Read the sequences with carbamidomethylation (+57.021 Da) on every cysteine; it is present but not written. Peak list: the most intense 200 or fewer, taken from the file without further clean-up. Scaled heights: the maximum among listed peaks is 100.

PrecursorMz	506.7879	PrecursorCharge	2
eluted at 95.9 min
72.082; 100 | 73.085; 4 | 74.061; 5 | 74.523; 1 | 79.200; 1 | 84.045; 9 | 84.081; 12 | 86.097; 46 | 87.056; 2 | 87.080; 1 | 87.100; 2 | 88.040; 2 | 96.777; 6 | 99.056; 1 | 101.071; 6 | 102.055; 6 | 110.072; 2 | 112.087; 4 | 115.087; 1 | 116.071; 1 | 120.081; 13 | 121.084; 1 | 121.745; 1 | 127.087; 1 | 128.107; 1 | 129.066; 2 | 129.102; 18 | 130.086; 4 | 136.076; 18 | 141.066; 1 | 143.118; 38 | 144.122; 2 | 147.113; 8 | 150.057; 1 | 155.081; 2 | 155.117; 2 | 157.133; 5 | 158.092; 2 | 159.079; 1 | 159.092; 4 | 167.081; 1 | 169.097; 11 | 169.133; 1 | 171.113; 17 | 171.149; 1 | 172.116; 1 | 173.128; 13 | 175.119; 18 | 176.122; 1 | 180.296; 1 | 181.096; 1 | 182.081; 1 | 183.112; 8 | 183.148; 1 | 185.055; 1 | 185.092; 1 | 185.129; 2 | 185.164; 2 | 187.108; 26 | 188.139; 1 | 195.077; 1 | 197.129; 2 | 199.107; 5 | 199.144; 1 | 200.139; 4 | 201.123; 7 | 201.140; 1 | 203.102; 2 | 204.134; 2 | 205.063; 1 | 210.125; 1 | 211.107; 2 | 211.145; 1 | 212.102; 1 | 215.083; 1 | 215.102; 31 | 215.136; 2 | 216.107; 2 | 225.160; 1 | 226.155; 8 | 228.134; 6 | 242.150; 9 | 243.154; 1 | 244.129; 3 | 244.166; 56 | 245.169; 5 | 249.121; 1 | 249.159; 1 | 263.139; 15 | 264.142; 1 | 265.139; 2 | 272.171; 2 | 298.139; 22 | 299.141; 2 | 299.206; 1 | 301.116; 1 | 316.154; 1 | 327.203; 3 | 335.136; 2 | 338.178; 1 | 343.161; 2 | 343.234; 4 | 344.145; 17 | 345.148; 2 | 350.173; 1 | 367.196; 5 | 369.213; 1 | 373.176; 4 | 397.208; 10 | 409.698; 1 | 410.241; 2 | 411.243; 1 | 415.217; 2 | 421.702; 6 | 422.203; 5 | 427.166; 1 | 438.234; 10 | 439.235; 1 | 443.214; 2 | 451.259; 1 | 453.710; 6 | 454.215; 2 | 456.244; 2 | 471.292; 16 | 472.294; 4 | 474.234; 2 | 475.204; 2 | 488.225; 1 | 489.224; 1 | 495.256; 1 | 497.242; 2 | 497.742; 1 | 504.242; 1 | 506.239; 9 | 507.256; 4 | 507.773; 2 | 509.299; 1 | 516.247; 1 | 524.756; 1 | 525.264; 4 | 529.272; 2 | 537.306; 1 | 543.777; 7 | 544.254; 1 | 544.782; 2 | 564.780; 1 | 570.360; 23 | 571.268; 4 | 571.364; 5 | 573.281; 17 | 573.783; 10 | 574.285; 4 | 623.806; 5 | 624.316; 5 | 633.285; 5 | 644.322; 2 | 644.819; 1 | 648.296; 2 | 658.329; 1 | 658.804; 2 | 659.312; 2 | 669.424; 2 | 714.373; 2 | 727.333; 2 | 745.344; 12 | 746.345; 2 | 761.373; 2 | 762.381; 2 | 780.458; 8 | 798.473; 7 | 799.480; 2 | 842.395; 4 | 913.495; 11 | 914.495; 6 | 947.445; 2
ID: VDT(fo)VVGAVPK
Reliability: 90%
Theoretical neutral mass: 1011.5601 Da | Precursor mass error: +1.2 ppm | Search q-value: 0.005 | Neutral mass: 1011.561 Da
Annotated peaks: 147.113: y1, 244.166: y2, 343.234: y3, 471.292: y5, 570.360: y6, 669.424: y7, 798.473: y8, 913.495: y9, 215.102: b2, 344.145: b3, 443.214: b4, 129.102: y1-18, 130.086: y1-17, 226.155: y2-18, 780.458: y8-18, 187.108: a2, 316.154: a3, 415.217: a4, 228.134: int VGA, 327.203: int VVGA, 72.082: immonium V, 84.081: immonium K-17, 88.040: immonium D, 73.085: immonium V iso1, 216.107: b2 iso1, 245.169: y2 iso1, 345.148: b3 iso1, 472.294: y5 iso1, 571.364: y6 iso1, 799.480: y8 iso1, 914.495: y9 iso1

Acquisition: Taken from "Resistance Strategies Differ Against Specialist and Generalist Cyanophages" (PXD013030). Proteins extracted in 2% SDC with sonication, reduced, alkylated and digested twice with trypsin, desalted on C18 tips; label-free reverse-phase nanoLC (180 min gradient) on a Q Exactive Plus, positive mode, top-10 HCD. Sample details: organism: Synechococcus; treatment: cyanophage infection. The protein sample was treated with trypsin for digestion. Fragmented using HCD.